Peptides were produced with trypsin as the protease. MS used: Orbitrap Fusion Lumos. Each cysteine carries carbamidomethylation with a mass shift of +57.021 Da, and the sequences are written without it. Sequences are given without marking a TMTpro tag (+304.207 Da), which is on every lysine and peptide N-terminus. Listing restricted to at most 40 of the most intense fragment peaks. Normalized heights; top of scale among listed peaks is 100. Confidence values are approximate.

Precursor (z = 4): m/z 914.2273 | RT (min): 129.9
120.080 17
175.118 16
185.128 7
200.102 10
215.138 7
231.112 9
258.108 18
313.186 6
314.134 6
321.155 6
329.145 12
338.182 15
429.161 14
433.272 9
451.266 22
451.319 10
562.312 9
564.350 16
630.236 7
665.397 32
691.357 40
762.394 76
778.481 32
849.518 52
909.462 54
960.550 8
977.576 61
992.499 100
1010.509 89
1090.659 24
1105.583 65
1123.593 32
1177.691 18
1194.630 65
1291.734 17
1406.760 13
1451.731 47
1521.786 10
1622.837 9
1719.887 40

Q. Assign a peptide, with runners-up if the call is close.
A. QEEAFTLAQEVAALEPTDDNSLQALTILYR, 99%

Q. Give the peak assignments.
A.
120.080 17 Imm-F
175.118 16 y1
185.128 7 int LA
200.102 10 int AQ
215.138 7 int TL
231.112 9 none
258.108 18 int QE
313.186 6 int LAQ
314.134 6 int PTD
321.155 6 y2-NH3
329.145 12 int AQE
338.182 15 y2
429.161 14 int PTDD
433.272 9 b1
451.266 22 y3
451.319 10 none
562.312 9 b2
564.350 16 y4
630.236 7 int PTDDNS
665.397 32 y5
691.357 40 b3
762.394 76 b4
778.481 32 y6
849.518 52 y7
909.462 54 b5
960.550 8 y8-NH3
977.576 61 y8
992.499 100 b6-H2O
1010.509 89 b6
1090.659 24 y9
1105.583 65 b7-H2O
1123.593 32 b7
1177.691 18 y10
1194.630 65 b8
1291.734 17 y11
1406.760 13 y12
1451.731 47 b10
1521.786 10 y13
1622.837 9 y14
1719.887 40 y15

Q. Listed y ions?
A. y1, y2, y3, y4, y5, y6, y7, y8, y9, y10, y11, y12, y13, y14 and y15.